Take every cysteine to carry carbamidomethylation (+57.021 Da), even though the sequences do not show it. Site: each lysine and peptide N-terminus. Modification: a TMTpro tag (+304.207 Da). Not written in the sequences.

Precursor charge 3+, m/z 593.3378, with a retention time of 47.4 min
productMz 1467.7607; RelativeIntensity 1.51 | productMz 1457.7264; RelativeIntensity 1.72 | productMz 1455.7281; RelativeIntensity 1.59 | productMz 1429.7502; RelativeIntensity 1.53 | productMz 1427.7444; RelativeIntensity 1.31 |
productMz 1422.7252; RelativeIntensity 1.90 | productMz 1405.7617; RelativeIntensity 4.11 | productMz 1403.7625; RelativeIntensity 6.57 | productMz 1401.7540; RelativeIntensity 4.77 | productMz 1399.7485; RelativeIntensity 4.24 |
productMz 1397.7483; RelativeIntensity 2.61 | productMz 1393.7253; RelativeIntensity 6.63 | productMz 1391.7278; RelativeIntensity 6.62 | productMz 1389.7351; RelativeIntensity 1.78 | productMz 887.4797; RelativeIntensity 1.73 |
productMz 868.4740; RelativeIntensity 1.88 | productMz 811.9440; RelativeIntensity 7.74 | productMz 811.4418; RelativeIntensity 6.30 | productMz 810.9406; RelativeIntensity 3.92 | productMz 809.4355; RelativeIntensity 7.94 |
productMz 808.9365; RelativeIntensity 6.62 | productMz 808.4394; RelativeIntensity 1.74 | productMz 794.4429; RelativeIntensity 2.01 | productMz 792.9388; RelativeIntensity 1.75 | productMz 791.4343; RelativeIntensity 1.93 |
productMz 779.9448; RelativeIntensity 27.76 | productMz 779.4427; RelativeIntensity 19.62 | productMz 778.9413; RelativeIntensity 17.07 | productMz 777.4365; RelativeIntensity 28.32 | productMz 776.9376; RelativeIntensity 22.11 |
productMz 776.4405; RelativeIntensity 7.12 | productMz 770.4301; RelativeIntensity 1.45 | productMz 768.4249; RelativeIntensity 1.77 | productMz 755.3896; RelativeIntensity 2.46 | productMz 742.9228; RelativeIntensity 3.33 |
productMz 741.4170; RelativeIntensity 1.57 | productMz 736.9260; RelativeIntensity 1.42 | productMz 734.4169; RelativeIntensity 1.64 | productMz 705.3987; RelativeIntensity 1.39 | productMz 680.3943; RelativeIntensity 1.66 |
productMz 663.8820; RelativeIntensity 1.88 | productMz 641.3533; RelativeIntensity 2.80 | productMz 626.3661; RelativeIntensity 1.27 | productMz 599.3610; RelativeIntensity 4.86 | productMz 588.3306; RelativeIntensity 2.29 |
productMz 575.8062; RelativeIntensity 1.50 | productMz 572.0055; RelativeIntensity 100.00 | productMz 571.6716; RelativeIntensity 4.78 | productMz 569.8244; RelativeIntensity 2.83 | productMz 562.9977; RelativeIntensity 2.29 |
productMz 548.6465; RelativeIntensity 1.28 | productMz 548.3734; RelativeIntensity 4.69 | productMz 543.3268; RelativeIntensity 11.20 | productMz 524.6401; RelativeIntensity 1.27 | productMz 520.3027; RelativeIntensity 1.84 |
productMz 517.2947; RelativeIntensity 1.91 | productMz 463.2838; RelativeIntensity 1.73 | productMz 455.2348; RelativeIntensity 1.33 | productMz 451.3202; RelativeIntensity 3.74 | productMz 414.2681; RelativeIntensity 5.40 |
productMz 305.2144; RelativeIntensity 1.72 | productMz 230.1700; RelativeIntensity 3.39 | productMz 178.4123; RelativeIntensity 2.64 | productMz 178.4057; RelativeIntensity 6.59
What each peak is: nothing assigned
Match: no reliable match
Observed mass: 1776.992 Da

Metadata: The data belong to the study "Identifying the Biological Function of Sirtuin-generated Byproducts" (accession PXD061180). Species of origin: Homo sapiens. The sample: strain: HCT116; material: cell lysate; extract: soluble fraction after 48-58 °C heat gradient; multiplexed treatments: water control, O-acetyl-ADP-ribose, ADP-ribose, nicotinamide, NAD, AMP (1 mM each). Cleaved with trypsin. Fragmentation was carried out by HCD, with Orbitrap Fusion Lumos as the instrument.